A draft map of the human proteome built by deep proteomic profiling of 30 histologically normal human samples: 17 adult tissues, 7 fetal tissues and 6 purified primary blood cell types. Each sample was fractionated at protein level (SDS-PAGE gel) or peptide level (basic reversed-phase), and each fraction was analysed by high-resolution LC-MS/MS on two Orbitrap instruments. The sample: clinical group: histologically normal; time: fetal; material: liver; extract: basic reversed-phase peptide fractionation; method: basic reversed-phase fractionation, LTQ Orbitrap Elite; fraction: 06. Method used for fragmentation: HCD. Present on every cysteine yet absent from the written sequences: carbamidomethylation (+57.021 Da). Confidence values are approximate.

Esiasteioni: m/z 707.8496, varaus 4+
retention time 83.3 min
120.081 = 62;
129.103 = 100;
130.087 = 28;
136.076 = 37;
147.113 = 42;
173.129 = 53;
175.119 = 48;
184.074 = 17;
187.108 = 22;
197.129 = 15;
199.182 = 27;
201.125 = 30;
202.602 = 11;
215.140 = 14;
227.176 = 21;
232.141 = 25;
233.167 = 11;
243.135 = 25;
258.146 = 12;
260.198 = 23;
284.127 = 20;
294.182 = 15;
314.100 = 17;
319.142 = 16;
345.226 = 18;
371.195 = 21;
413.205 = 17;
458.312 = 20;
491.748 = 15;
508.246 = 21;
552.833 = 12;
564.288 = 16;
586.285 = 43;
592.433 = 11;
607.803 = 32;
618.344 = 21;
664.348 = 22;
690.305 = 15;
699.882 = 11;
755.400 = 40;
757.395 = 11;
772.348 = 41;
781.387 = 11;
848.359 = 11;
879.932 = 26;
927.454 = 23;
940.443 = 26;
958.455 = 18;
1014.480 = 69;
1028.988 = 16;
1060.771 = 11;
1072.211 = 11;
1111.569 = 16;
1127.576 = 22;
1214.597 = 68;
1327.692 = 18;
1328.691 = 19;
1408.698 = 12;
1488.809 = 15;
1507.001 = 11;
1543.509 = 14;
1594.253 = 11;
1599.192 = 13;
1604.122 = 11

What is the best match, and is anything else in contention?
ADKDGVADVSIEDSVISLSGDHCIIGR 99%

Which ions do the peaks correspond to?
y9 (1014.480) | y11 (1214.597) | y1 (175.119) | b6 (586.285) | b8 (772.348) | y6 (755.400) | y11^2+ (607.803) | b10-18 (940.443) | y2 (232.141) | y8 (927.454) | y12^2+ (664.348) | y10 (1127.576) | y5 (618.344) | y4 (458.312) | y12 M+1 (1328.691) | y3 (345.226) | y12 (1327.692) | b10 (958.455) | b21-17^2+ (1028.988) | y10^2+ (564.288) | internal LSG (258.146) | y22^3+ (781.387) | y14^2+ (757.395)

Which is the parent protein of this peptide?
Superoxide dismutase [Cu-Zn] (SOD1, P00441), residues 90 to 116.